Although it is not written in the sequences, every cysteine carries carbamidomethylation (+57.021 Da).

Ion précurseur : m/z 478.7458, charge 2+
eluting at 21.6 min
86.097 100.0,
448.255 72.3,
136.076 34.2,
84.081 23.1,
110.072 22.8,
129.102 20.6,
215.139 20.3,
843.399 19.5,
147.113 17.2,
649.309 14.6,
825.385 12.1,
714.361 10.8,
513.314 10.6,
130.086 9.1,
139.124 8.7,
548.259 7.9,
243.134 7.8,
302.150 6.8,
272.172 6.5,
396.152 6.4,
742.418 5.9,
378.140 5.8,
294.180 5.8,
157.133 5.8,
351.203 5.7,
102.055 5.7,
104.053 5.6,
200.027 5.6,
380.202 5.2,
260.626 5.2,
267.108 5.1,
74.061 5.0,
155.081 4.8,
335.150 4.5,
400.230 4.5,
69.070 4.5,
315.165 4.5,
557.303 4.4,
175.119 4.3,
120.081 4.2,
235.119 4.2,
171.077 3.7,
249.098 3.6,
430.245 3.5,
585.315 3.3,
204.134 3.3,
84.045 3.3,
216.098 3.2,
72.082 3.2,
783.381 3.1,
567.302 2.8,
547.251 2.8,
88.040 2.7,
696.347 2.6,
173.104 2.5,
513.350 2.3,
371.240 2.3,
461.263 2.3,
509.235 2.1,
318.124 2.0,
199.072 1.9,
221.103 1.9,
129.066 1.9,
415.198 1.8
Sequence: IEEHPGFK - confident
Modifications: none
Calculated monoisotopic mass: 955.4763 Da
Intensity explained: 68%
Backbone bonds with an ion: 7 of 7
Neutral mass: 955.477 Da
Fragment assignments:
- y1, 147.113
- y2, 294.180
- y3, 351.203
- y4, 448.255
- y5, 585.315
- y6, 714.361
- y7, 843.399
- b2, 243.134
- b4, 509.235
- y1-18, 129.102
- y1-17, 130.086
- y4-18, 430.245
- y6-18, 696.347
- y7-18, 825.385
- a2, 215.139
- internal PG, 155.081
- internal HP, 235.119
- internal EH-18, 249.098
- internal EH, 267.108
- internal PGF, 302.150
- internal EEH-18, 378.140
- internal EEH, 396.152
- imm(E-18), 84.045
- imm(K-17), 84.081
- imm(L/I), 86.097
- imm(E), 102.055
- imm(H), 110.072
- imm(F), 120.081

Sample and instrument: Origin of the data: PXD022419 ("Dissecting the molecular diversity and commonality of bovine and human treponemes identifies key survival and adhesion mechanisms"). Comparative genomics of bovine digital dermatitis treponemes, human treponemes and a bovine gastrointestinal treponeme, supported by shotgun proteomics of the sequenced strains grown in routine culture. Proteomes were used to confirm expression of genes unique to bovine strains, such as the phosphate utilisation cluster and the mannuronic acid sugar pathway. Peptides were produced with trypsin as the protease. Instrument: Q Exactive.